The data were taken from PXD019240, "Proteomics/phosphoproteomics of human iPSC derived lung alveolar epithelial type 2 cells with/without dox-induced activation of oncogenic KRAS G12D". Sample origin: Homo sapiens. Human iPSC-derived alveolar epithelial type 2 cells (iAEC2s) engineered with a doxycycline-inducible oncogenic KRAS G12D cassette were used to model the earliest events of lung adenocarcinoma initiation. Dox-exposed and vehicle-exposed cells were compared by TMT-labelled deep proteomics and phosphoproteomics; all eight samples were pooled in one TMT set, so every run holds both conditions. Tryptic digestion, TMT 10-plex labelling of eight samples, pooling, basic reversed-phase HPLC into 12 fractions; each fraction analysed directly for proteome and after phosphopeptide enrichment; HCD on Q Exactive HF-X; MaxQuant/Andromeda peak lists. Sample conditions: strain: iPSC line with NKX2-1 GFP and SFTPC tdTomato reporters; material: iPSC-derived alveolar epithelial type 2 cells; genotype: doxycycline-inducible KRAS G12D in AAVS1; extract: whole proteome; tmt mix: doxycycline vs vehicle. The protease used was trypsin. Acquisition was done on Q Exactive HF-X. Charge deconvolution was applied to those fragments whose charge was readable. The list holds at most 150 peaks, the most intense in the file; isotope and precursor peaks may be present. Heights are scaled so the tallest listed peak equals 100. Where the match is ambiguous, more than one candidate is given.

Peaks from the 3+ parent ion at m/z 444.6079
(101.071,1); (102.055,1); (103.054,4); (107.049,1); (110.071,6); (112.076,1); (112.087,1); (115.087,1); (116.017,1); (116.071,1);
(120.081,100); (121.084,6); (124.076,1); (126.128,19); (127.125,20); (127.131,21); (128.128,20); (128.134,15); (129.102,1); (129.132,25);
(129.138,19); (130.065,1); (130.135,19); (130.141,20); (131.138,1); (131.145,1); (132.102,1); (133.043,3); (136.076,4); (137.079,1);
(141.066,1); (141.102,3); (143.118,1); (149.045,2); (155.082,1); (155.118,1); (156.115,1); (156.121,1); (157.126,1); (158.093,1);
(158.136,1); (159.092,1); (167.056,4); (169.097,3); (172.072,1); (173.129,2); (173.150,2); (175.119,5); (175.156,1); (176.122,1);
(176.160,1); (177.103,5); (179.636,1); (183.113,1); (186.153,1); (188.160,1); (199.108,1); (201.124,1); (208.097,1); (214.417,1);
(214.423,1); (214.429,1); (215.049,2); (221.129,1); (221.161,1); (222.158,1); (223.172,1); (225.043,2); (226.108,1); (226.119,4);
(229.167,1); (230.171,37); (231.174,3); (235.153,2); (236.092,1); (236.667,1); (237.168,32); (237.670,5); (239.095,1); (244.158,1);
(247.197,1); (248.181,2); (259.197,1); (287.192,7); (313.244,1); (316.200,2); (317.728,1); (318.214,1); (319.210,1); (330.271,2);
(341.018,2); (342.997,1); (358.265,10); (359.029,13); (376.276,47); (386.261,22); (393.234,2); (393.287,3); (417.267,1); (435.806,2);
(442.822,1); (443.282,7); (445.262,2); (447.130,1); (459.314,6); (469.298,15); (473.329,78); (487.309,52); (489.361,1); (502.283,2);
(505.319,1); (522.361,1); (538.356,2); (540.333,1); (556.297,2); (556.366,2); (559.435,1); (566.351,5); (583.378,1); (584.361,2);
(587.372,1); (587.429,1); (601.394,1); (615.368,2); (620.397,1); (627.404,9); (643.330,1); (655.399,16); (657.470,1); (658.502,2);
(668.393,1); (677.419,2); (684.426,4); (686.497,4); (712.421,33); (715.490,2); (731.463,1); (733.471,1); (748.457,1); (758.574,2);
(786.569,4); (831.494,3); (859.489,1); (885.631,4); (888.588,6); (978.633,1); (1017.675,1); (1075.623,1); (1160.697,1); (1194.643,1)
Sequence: [TMT6plex]-GVTPAGFPK[TMT6plex]
Match confidence: secure
Close rivals: n/a
Elemental formula: C57[13C]8H104N12[15N]2O15
Bond coverage: 8 of 8
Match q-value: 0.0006
Protein: Palladin (PALLD, Q8WX93)
Measured neutral mass: 1330.802 Da
Stretches of unproven order: none
Ions assigned: 120.081 is F immonium | 121.084 is F immonium M+1 | 126.128 is tag reporter | 127.125 is tag reporter | 127.131 is tag reporter | 128.128 is tag reporter | 128.134 is tag reporter | 129.132 is tag reporter | 129.138 is tag reporter | 130.135 is tag reporter | 130.141 is tag reporter | 131.138 is tag reporter | 131.145 is tag reporter | 141.102 is int(PA-CO) | 169.097 is int(PA) | 173.129 is int(VT-CO) | 183.113 is int(VT-H2O) | 199.108 is int(TP) | 201.124 is int(VT) | 226.119 is int(PAG) | 230.171 is tag ion | 231.174 is tag ion M+1 | 237.168 is y2++ | 237.670 is y2++ M+1 | 259.197 is a1+ | 287.192 is b1+ | 358.265 is a2+ | 376.276 is y1+ | 386.261 is b2+ | 459.314 is a3+ | 469.298 is b3-H2O+ | 473.329 is y2+ | 487.309 is b3+ | 556.366 is a4+ | 566.351 is b4-H2O+ | 584.361 is b4+ | 620.397 is y3+ | 627.404 is a5+ | 655.399 is b5+ | 677.419 is y4+ | 684.426 is a6+ | 712.421 is b6+ | 748.457 is y5+ | 831.494 is a7+ | 859.489 is b7+